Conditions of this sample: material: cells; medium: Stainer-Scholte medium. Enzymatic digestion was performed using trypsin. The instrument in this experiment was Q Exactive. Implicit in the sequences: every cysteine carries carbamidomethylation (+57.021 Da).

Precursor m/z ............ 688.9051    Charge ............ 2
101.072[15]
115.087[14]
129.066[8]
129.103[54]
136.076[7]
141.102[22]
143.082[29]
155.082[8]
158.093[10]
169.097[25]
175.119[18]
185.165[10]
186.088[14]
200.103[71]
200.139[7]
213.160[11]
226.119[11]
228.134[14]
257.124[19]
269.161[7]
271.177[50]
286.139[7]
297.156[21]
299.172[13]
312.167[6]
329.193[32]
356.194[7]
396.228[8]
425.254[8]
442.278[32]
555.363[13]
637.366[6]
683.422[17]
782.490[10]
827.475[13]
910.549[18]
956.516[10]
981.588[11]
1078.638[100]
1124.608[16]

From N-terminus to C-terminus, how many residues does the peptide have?
The peptide has 15 residues.

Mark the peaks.
175.119	y1 +R
329.193	y3 +PG
442.278	y4 +L
555.363	y5 +L
683.422	y6 +Q
782.490	y7 +V
910.549	y9 +GA
981.588	y10 +A
1078.638	y11 +P
143.082	b2 +AA
200.103	b3 +G
299.172	b4 +V
396.228	b5 +P
158.093	y1-NH3
312.167	y3-NH3
425.254	y4-NH3
115.087	a2
271.177	a4
129.066	internal AG
141.102	internal PA-CO
155.082	internal PG
169.097	internal PA
200.139	internal VQ-CO
226.119	internal PAG
228.134	internal VQ
297.156	internal PAGA
101.072	imm Q

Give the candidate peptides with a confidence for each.
AAGVPAGAVQLLPGR
Match confidence: firm, 99%
Apparently also in the isolation window: NAAVQVVGAQPAEGSQIPGIR/3 at m/z 688.04, with b2 186.088, b3 257.124, b4 356.194, y8 827.475, y9 956.516, y11 1124.608